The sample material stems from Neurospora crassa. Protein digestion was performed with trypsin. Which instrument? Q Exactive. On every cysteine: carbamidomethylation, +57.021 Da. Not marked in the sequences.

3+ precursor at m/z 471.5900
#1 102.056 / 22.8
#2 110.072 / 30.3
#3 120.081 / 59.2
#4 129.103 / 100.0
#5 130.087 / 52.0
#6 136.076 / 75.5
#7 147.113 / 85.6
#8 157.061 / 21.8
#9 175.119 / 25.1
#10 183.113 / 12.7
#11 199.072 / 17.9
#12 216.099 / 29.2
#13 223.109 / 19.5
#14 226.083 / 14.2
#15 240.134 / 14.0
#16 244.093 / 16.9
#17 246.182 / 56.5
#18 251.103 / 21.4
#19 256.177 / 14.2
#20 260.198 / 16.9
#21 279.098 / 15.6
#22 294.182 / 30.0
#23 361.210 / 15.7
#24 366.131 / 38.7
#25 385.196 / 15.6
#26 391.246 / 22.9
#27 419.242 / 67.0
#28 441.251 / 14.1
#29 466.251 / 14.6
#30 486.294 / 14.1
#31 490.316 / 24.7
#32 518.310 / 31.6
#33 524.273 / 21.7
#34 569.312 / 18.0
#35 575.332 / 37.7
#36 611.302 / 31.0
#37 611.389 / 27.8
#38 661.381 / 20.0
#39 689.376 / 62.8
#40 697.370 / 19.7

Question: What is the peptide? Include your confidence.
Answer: RVYVGNLSYDVK [0.99]

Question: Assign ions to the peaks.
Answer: 120.08 = b2-NH3 2+; 129.10 = y1-H2O; 130.09 = y1-NH3; 136.08 = imm(Y); 147.11 = y1; 223.11 = int SY-CO; 246.18 = y2; 251.10 = int SY; 256.18 = b2; 279.10 = int YD; 361.21 = y3; 366.13 = int SYD; 391.25 = a3; 419.24 = b3; 490.32 = a4; 518.31 = b4; 524.27 = y4; 575.33 = b5; 611.30 = y5; 661.38 = a6; 689.38 = b6